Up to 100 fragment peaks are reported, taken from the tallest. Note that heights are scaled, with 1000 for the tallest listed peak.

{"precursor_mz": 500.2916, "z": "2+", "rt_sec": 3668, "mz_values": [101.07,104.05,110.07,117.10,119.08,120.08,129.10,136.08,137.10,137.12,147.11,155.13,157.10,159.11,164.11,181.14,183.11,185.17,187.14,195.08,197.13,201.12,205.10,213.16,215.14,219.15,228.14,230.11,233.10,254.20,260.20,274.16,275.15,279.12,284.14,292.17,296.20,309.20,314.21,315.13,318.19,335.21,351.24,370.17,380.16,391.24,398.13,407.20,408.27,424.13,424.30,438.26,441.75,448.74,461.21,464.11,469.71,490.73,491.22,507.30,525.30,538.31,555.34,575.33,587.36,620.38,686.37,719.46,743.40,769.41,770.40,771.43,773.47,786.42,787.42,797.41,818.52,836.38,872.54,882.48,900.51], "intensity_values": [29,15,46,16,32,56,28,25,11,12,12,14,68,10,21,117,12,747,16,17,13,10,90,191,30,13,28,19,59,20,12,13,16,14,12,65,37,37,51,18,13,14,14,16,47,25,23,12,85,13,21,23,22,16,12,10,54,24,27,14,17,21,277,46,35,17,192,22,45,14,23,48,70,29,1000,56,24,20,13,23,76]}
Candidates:
#1 VITMFVQR[Label:13C(6)], 0.99
PTMs: a heavy SILAC label on R8; Calculated monoisotopic mass: 998.5679 Da; Share of listed intensity explained: 74%; Bond coverage: 7 of 7; Protein: X-ray repair cross-complementing protein 5 (XRCC5, P13010); Location: 37-44; Species: Homo sapiens; Neutral mass: 998.569 Da
Explained peaks: imm. Q at 101.07, imm. M at 104.05, imm. F at 120.08, y1-NH3 at 164.11, y1 at 181.14, a2 at 185.17, internal-IT-CO at 187.14, internal-IT-H2O at 197.13, internal-TM-CO at 205.10, b2 at 213.16, internal-IT at 215.14, internal-VQ at 228.14, internal-TM at 233.10, internal-MF at 279.12, y2-NH3 at 292.17, b3-H2O at 296.20, y2 at 309.20, b3 at 314.21, internal-TMF at 380.16, y3-NH3 at 391.24, y3 at 408.27, y7-H2O++ at 441.75, y4-NH3 at 538.31, y4 at 555.34, y5 at 686.37, y6-H2O at 769.41, y6-NH3 at 770.40, y6 at 787.42, y7 at 900.51

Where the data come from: Species: Homo sapiens. The peptides come from proteins digested with trypsin. Run on Q Exactive, fragmented with HCD.